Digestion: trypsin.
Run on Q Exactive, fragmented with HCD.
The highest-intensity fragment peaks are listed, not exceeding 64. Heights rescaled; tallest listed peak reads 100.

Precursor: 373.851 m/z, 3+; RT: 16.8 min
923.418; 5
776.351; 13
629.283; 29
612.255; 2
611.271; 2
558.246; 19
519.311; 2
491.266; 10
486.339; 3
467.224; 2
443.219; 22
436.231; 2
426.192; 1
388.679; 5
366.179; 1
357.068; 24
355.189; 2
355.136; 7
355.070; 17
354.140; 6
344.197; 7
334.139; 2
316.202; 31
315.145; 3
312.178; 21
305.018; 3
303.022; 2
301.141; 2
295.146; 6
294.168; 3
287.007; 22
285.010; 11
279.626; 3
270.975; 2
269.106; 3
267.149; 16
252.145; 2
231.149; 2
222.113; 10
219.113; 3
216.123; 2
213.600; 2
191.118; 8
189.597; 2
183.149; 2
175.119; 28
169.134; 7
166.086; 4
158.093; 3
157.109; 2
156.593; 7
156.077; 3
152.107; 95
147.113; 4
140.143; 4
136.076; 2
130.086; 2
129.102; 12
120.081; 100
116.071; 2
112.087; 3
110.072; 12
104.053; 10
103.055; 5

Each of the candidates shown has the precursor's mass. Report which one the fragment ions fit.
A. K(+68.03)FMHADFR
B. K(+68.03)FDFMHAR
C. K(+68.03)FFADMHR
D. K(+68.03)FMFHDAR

K(+68.03)FFADMHR, candidate C.

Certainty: confident, 99%
Assigned peaks:
120.08  imm(F)
316.20  a2
629.28  y5
175.12  y1
443.22  y3
312.18  y2
558.25  y4
267.15  int FF-CO
776.35  y6
110.07  imm(H)
222.11  y3²⁺
104.05  imm(M)
491.27  b3
191.12  int FA-CO
344.20  b2
156.59  y2²⁺
169.13  a1
295.15  int FF
923.42  y7
388.68  y6²⁺
315.15  y5²⁺
294.17  y2-H2O
219.11  int FA
279.63  y4²⁺
158.09  y1-NH3
269.11  int MH
112.09  imm(R-NH3)
334.14  int FAD
611.27  y5-H2O
612.26  y5-NH3
157.11  y1-H2O
213.60  y3-NH3²⁺
426.19  y3-NH3
366.18  int FFA